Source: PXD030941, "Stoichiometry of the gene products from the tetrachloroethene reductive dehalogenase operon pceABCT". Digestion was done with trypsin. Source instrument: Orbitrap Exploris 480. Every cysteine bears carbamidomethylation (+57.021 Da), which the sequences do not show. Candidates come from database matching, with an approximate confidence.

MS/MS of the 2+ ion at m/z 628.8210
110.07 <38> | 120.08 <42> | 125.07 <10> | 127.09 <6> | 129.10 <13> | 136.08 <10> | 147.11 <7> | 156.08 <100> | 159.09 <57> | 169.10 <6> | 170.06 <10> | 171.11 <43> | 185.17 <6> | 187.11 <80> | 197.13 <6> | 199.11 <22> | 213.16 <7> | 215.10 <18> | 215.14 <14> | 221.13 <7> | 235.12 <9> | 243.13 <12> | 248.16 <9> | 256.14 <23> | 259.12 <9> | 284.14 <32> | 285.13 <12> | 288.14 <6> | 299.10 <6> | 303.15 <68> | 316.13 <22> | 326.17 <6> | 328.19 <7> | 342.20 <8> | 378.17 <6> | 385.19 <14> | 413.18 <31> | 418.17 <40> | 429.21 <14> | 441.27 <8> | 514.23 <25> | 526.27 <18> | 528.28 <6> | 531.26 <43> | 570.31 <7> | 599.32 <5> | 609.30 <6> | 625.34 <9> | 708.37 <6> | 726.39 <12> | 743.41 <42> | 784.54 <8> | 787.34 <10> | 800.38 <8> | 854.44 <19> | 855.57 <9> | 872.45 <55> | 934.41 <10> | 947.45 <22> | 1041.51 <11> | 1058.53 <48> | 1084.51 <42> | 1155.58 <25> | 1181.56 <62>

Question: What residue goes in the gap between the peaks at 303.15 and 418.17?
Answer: With a residue mass of 115.03, aspartate (D) matches the gap of 115.02.

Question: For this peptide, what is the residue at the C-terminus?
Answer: Histidine [H].

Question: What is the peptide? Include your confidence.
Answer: TPWELVIDFH
Probability correct: 0.99
Competing matches: n/a

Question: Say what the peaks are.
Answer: {"y1 +H": 156.08, "y2 +F": 303.15, "y3 +D": 418.17, "y4 +I": 531.26, "y6 +LV": 743.41, "y7 +E": 872.45, "y8 +W": 1058.53, "y9 +P": 1155.58, "b2 +TP": 199.11, "b3 +W": 385.19, "b4 +E": 514.23, "b6 +LV": 726.39, "y2-18": 285.13, "y7-18": 854.44, "b5-18": 609.30, "b6-18": 708.37, "a2": 171.11, "int LV-28": 185.17, "int LV": 213.16, "int EL-28": 215.14, "int EL": 243.13, "int PW-28": 256.14, "int PW": 284.14, "int WE-28": 288.14, "int WE": 316.13, "int VID": 328.19, "int ELV": 342.20, "int PWE": 413.18, "int WEL": 429.21, "int LVID": 441.27, "int PWEL": 526.27, "int WELV": 528.28, "int PWELV": 625.34, "imm(H)": 110.07, "imm(F)": 120.08, "imm(W)": 159.09}

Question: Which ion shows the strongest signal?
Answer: The identity of the m/z 156.08 peak is y1: the last residue (H), charge 1+.